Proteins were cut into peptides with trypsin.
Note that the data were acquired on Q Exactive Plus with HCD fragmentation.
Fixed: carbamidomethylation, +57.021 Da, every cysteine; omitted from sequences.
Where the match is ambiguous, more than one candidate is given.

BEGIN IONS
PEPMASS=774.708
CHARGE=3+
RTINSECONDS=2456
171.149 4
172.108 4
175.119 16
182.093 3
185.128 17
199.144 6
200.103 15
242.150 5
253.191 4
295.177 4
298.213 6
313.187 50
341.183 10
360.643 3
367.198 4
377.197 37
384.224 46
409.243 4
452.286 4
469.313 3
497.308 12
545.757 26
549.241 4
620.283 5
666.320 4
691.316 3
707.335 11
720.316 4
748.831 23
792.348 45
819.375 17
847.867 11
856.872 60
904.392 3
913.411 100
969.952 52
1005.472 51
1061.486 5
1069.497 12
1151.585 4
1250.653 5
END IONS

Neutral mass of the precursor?
It is 2321.102 Da, since (m/z − 1.00728) × 3 gives that value.

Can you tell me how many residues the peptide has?
Residues: 23.

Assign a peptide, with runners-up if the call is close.
ALQAILESGAYDRDGAAAGDAMR
Confidence in the match: confident, 99%

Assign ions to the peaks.
int QA-28 (172.108) | y1 (175.119) | b2 (185.128) | int QA (200.103) | int LQ (242.150) | b3-18 (295.177) | int AIL (298.213) | b3 (313.187) | b4-17 (367.198) | y3 (377.197) | b4 (384.224) | a5 (469.313) | b5 (497.308) | y11^2 (545.757) | y5 (549.241) | y6 (620.283) | y7 (691.316) | y14^2 (720.316) | y15^2 (748.831) | y16^2 (792.348) | y9 (819.375) | y17-18^2 (847.867) | y17^2 (856.872) | y18^2 (913.411) | y19^2 (969.952) | y20^2 (1005.472) | y21^2 (1069.497)

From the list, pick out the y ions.
y1, y3, y5, y6, y7, y9, y11, y14, y15, y16, y17, y18, y19, y20 and y21.

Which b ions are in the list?
b2, b3, b4 and b5.

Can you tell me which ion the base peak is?
The signal at m/z 913.411 corresponds to y18^2, namely the last 18 residues (LESGAYDRDGAAAGDAMR), charge 2+.